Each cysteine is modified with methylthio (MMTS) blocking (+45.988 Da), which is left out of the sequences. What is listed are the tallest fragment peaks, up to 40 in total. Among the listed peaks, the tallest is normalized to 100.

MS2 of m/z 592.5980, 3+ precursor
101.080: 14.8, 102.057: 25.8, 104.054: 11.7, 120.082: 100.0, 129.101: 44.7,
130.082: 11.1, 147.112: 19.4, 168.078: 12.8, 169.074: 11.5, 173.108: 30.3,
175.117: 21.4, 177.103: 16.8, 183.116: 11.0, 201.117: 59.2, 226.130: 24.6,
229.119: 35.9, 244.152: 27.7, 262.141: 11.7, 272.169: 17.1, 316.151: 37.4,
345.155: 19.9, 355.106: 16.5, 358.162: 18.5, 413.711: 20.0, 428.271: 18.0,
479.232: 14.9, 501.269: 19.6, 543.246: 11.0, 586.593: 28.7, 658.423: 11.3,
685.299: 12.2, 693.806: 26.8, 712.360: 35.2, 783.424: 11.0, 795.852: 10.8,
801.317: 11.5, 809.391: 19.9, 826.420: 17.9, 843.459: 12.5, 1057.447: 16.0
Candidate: QGGFGNEEMPEGDRPR [90%]
Elemental formula: C72H110N24O27S
Mass error: +1.6 ppm
Share of listed intensity explained: 38%
Bonds covered: 7 of 15
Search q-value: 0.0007
Source protein: Hyaluronan/mRNA-binding protein domain-containing protein (KY290_029727, A0ABQ7ULJ6)
Residues whose order the peaks leave open: Q1-G2, G3-F4, G5-E8, P10-D13
Ion assignments:
* 175.117 = y1
* 272.169 = y2
* 428.271 = y3
* 826.420 = y7
* 413.711 = y7(2+)
* 479.232 = y8(2+)
* 693.806 = y12(2+)
* 795.852 = y14(2+)
* 809.391 = y7-17
* 685.299 = y12-17(2+)
* 168.078 = b2-18
* 801.317 = b8-18
* 586.593 = p-18(3+)
* 104.054 = imm(M)
* 120.082 = imm(F)

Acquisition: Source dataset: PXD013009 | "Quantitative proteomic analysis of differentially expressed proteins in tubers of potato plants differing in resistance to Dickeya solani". Biological source: Solanum tuberosum. Lyophilized tuber tissue solubilized in ammonium bicarbonate/SDS, acetone precipitated, Lys-C and trypsin digested; nanoACQUITY BEH C18 nano-LC (5-35% acetonitrile, 180 min) coupled to Q Exactive, data-dependent MS/MS. Experimental condition: material: tuber tissue. Digest: trypsin. Acquisition was done on Q Exactive.